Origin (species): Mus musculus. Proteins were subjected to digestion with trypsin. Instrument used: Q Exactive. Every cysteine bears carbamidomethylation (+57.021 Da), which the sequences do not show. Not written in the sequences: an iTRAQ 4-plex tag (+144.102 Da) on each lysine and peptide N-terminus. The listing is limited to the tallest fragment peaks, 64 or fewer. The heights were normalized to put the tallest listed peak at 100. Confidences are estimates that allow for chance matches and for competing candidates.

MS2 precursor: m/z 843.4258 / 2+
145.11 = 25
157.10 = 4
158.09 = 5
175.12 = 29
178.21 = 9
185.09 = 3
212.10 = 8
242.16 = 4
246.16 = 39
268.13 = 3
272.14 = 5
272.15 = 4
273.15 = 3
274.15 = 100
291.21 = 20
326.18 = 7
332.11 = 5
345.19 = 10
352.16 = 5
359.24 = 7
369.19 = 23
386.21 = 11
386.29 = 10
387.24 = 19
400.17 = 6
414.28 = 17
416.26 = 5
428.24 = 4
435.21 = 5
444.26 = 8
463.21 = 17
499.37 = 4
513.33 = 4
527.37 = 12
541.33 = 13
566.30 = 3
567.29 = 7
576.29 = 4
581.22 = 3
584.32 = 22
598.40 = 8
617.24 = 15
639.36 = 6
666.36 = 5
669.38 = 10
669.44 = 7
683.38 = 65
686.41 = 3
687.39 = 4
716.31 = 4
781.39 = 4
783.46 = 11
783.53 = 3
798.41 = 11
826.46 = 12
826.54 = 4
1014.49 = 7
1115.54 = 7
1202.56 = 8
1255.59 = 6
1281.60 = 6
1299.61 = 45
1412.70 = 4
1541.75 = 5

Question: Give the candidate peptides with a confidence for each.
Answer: EIPSTSEDVPTPNR, very high

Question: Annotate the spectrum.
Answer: y(1)+ 175.12, y(3)+ 386.21, y(5)+ 584.32, y(6)+ 683.38, y(7)+ 798.41, y(9)+ 1014.49, y(10)+ 1115.54, y(11)+ 1202.56, y(12)+ 1299.61, y(13)+ 1412.70, b(1)+ 274.15, b(2)+ 387.24, y(1)-NH3+ 158.09, y(2)-NH3+ 272.14, y(3)-NH3+ 369.19, y(5)-H2O+ 566.30, y(5)-NH3+ 567.29, y(6)-NH3+ 666.36, y(7)-NH3+ 781.39, y(12)-H2O+ 1281.60, a(1)+ 246.16, a(2)+ 359.24, PS-CO internal 157.10, PS internal 185.09, PN internal 212.10, SED internal 332.11, PSTSED internal 617.24, tag ion 145.11